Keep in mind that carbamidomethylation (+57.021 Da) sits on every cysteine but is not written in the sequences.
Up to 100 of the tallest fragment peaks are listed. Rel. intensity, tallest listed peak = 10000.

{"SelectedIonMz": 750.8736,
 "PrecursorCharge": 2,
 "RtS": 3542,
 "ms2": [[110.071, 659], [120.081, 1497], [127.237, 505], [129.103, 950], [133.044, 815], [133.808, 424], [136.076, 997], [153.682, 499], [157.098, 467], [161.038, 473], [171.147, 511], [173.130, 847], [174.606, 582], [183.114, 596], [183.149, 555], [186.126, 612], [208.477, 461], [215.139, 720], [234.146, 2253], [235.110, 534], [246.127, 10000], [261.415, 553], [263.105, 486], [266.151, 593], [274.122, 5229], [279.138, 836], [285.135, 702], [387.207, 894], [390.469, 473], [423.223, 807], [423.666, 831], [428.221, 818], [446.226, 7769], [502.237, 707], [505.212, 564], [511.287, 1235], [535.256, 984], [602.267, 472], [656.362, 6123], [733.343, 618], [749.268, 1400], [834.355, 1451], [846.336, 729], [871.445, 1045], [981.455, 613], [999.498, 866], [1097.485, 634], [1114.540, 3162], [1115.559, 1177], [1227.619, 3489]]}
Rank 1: CIIDQSQPLPDSK
Certainty: 99%
Modified residues: only the fixed ones | Theoretical neutral mass: 1499.7290 Da | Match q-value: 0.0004 | Source protein: Cirrhosis, autosomal recessive 1A (Cirhin) (utp4, Q6P125) | Position in protein: 604-616 | Organism: Danio rerio | Termini: one end was not made by the enzyme
Interpreted peaks: 129.103 y1-H2O | 133.044 a1 | 234.146 y2 | 246.127 a2 | 274.122 b2 | 387.207 b3 | 423.223 int. PLPD | 428.221 y4-H2O | 446.226 y4 | 502.237 b4 | 656.362 y6 | 871.445 y8 | 999.498 y9 | 1114.540 y10 | 1227.619 y11

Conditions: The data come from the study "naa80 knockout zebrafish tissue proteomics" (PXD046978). Sample from Danio rerio. Sample details: material: gut; genotype: wild type. Digestion was done with trypsin. Acquisition: HCD on Orbitrap Exploris 480.